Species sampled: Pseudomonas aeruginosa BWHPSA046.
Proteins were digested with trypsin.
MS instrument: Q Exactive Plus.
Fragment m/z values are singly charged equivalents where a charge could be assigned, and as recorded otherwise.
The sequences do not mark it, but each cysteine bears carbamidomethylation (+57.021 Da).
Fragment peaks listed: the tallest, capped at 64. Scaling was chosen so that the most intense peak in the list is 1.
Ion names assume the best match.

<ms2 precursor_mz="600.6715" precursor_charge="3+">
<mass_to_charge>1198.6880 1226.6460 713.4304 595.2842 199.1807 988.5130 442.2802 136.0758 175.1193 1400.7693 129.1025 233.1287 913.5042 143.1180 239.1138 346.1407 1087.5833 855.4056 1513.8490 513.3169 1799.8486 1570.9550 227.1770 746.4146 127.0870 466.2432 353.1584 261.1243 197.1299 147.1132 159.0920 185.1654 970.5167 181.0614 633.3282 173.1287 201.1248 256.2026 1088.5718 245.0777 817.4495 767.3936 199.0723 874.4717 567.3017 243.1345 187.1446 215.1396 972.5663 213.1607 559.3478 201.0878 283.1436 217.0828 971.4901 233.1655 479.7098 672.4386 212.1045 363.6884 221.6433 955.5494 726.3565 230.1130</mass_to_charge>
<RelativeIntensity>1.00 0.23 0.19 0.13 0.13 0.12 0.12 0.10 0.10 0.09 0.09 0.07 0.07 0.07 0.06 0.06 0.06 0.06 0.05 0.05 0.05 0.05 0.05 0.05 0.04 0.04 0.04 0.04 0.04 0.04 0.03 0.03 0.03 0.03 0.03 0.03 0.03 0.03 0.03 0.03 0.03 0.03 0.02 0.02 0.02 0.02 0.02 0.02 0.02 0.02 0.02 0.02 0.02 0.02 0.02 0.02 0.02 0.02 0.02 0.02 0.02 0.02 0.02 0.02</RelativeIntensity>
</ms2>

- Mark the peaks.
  {"y1": 175.12, "y4(2+)": 221.64, "y4": 442.28, "y5": 513.32, "b5": 633.33, "y7": 713.43, "b6": 746.41, "b7": 817.45, "b8": 874.47, "b9-NH3": 971.49, "b9": 988.51, "b10": 1087.58}

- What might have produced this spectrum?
  KIDFELAGNVLSAPIGR
Estimated confidence: confident, 99%